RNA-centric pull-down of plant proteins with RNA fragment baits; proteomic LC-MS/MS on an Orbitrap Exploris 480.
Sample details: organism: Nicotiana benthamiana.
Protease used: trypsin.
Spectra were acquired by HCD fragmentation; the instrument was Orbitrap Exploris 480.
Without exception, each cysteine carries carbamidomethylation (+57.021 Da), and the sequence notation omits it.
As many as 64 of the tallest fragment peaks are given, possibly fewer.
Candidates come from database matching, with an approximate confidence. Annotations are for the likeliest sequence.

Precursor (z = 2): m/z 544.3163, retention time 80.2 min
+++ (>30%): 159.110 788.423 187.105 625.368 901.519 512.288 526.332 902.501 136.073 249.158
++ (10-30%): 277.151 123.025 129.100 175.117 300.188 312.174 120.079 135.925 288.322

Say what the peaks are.
Imm-Y (136.073), a2 (159.110), y1 (175.117), b2 (187.105), int. LY-CO (249.158), int. LY (277.151), b3 (300.188), y2 (312.174), y4 (512.288), y5 (625.368), y7 (901.519)

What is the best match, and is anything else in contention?
SVLYISLHR (prob. 0.99)